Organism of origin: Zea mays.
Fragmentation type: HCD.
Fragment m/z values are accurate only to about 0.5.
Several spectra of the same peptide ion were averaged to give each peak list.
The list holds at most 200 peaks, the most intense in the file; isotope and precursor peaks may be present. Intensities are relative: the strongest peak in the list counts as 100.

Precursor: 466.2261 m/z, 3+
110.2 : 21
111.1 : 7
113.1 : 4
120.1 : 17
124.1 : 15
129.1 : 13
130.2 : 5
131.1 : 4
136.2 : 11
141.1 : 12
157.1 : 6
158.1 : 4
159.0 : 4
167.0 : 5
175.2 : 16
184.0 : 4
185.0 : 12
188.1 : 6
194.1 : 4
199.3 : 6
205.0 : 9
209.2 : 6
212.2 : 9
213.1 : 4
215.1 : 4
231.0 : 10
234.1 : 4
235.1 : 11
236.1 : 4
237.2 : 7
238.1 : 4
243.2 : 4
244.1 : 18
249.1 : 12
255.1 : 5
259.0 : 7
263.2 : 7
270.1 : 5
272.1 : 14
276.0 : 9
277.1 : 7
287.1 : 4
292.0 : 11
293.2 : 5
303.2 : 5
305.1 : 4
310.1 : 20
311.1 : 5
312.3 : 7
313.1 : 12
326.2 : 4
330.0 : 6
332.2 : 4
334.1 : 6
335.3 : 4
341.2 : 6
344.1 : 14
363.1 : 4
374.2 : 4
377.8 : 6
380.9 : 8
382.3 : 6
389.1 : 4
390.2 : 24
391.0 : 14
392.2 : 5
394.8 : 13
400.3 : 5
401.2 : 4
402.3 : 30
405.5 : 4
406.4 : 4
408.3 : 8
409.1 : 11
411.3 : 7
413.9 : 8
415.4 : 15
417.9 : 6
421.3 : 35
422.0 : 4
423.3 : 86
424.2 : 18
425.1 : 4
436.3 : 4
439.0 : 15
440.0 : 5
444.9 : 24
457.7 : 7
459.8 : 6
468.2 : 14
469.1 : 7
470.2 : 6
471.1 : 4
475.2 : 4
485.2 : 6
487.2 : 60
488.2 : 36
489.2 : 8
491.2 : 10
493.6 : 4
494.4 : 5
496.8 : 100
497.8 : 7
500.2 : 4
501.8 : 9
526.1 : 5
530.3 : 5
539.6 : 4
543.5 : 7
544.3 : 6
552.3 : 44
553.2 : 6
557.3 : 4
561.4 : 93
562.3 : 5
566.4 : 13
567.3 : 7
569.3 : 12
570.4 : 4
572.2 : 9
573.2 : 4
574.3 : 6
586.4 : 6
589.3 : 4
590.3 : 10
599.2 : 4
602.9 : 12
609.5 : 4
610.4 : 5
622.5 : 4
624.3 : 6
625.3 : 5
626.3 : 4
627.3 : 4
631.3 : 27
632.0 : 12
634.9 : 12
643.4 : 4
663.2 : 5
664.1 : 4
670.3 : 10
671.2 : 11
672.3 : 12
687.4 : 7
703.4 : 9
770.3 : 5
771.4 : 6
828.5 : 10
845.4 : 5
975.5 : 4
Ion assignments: 120.1 imm(F) | 129.1 b2 | 175.2 y1 | 272.1 y2 | 276.0 b3 | 394.8 y7²⁺ | 423.3 y8²⁺ | 496.8 y9²⁺ | 552.3 b5 | 553.2 b5 M+1 | 561.4 y10²⁺ | 569.3 y5-NH3 | 570.4 y5-NH3 M+1 | 586.4 y5 | 602.9 b12-H2O²⁺ | 634.9 y11²⁺ | 687.4 y6 | 845.4 y8
Likeliest peptide: AGM(+15.99)EFGTTTGRPR
Posterior probability: 0.99
Formula: C57H93N19O20S
Calculated monoisotopic mass: 1395.6565 Da
Protein's organism: Zea mays
Residues whose order the peaks leave open: A1-G2, T9-R11